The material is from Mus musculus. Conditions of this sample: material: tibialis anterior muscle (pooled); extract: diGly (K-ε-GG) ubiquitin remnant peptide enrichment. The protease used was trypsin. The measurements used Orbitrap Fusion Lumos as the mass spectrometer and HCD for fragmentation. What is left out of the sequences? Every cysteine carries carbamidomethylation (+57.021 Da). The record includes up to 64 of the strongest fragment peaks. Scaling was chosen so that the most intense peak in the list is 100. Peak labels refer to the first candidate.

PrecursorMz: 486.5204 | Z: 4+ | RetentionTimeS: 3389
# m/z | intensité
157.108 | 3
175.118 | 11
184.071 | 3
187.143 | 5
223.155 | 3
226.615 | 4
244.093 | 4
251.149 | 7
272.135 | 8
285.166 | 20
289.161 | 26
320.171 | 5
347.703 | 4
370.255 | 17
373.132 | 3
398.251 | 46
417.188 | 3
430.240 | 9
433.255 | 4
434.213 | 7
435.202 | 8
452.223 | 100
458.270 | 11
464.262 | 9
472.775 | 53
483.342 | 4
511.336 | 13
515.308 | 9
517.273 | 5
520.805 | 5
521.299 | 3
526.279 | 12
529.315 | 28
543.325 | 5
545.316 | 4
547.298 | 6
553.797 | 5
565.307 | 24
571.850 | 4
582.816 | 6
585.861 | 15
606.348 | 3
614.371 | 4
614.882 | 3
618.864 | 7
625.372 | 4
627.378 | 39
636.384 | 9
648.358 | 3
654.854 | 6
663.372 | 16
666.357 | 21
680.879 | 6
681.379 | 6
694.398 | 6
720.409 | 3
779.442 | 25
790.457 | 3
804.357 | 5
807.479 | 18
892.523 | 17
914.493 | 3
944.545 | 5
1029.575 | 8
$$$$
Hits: no reliable match
Precursor neutral mass: 1942.052 Da